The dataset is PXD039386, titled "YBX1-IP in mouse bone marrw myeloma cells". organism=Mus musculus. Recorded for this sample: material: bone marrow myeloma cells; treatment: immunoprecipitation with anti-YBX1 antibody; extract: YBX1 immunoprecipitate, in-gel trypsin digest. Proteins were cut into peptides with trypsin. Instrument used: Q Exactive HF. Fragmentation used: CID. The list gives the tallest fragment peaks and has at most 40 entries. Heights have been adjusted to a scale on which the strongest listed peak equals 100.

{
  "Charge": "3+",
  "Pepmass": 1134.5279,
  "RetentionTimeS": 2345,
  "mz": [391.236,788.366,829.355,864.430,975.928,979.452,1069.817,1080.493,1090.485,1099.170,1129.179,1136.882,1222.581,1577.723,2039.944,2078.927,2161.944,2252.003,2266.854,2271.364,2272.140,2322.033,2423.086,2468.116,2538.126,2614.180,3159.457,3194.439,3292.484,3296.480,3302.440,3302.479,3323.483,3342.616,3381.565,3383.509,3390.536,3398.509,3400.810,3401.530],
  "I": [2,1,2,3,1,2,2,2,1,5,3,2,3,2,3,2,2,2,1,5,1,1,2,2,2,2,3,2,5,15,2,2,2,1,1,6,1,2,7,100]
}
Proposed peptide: GADPFKGDPFQSDPFSEQQTAATDPFGGDPFK
Probability: 90%
PTMs: none; Formula: C153H213N37O52; Precursor mass error: +13.5 ppm; Backbone bonds with an ion: 9 of 31; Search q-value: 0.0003; Protein: Epidermal growth factor receptor substrate 15-like 1 (Eps15l1, Q60902); Position in protein: 631-662; Measured neutral mass: 3400.562 Da; Order not shown by the fragments: G1-D8, P9-D13, P14-Q18, P25-D29, P30-K32
Fragment ions:
* 391.236 = y3
* 864.430 = y8
* 979.452 = y9
* 1080.493 = y10
* 1222.581 = y12
* 2039.944 = y19
* 2614.180 = y24
* 788.366 = b8
* 975.928 = b18²⁺
* 2078.927 = b19
* 1090.485 = b20²⁺
* 2322.033 = b22
* 2423.086 = b23
* 2538.126 = b24
* 2161.944 = b20-H2O
* 3401.530 = precursor